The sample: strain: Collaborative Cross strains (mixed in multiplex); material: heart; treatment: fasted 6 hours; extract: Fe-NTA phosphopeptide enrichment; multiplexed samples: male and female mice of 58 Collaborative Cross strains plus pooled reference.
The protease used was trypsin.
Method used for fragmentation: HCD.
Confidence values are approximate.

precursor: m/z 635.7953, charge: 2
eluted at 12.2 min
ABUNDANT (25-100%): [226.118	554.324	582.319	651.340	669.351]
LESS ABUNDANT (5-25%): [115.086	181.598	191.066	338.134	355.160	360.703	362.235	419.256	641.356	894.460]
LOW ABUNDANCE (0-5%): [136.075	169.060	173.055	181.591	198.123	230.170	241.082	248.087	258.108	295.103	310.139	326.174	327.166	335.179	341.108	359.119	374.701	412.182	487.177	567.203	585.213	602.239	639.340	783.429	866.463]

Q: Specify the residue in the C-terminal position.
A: Residue: aspartate (D).

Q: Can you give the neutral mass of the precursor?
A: The calculation (m/z − 1.00728) × 2 returns 1269.576 Da.

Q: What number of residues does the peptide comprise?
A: 10 amino acid residues.

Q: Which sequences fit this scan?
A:
  [TMTpro]-GGYSPQEGGD (99%)

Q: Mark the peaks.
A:
| m/z | ion |
|---|---|
| 191.07 | y2 |
| 248.09 | y3 |
| 602.24 | y6 |
| 362.24 | b1 |
| 419.26 | b2 |
| 582.32 | b3 |
| 669.35 | b4 |
| 894.46 | b6 |
| 173.06 | y2-H2O |
| 359.12 | y4-H2O |
| 487.18 | y5-H2O |
| 585.21 | y6-NH3 |
| 651.34 | b4-H2O |
| 554.32 | a3 |
| 641.36 | a4 |
| 866.46 | a6 |
| 198.12 | int. PQ-CO |
| 226.12 | int. PQ |
| 258.11 | int. QE |
| 355.16 | int. PQE |
| 412.18 | int. PQEG |
| 136.08 | immonium Y |

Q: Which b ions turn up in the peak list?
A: b1, b2, b3, b4 and b6.

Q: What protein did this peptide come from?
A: Caveolae-associated protein 4 (Cavin4, A2AMM0), residues 322 to 331.

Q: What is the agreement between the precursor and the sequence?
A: The expected m/z is 635.7972, making the error -3.0 ppm.

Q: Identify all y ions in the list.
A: y2, y3 and y6.